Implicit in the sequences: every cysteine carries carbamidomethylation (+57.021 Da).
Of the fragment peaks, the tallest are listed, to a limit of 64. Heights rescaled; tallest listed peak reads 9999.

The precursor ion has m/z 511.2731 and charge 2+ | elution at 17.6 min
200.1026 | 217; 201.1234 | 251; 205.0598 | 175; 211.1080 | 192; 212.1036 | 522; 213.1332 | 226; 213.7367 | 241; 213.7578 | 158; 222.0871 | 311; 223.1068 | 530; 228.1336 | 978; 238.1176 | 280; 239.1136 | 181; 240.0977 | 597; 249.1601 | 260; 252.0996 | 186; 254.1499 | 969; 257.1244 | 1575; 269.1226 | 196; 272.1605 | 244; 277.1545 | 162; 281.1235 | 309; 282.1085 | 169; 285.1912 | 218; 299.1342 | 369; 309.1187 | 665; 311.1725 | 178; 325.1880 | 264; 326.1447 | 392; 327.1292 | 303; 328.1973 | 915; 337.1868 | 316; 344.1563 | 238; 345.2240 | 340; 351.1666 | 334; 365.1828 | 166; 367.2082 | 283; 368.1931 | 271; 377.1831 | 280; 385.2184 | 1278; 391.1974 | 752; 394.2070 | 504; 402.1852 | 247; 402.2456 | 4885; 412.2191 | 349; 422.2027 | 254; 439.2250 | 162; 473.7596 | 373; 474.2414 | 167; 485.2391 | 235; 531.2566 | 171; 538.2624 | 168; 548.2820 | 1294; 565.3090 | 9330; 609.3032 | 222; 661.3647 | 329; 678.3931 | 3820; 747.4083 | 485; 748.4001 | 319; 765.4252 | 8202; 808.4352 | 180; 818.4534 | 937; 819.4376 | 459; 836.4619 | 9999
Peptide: GQASLYGK(ac)R
Estimated probability: 99%
Mods: acetylation on K8 | Monoisotopic mass: 1020.5352 Da | Precursor mass error: -3.5 ppm | Organism: Homo sapiens | Observed mass: 1020.532 Da | Stretches of unproven order: G1-Q2, K8-R9
Assigned peaks:
  836.4619 y7
  565.3090 y4
  765.4252 y6
  402.2456 y3
  678.3931 y5
  257.1244 b3
  548.2820 y4-NH3
  385.2184 y3-NH3
  228.1336 int. GK(ac)
  254.1499 int. ASL-H2O
  818.4534 y7-H2O
  328.1973 y2-NH3
  391.1974 int. YGK(ac)
  240.0977 b3-NH3
  747.4083 y6-H2O
  819.4376 y7-NH3
  326.1447 b4-H2O
  473.7596 y8-H2O++
  345.2240 y2
  661.3647 y5-NH3
  748.4001 y6-NH3
  327.1292 b4-NH3
  249.1601 int. LY-CO
  201.1234 int. SL
  272.1605 int. ASL
  344.1563 b4
  200.1026 int. QA
  239.1136 b3-H2O
  439.2250 b5-H2O
  277.1545 int. LY

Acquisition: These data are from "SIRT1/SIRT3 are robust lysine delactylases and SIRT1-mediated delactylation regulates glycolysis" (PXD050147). Sample: Homo sapiens. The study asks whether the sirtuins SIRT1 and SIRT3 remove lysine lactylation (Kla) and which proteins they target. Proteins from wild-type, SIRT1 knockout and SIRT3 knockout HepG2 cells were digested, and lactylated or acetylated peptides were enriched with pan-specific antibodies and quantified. Conditions of this sample: strain: HepG2; material: cells; health: hepatoblastoma; genotype: wild type; extract: lysine acetylation peptide enrichment (pan anti-Kac). The digesting enzyme was trypsin. Fragmentation was carried out by HCD, with Q Exactive HF as the instrument.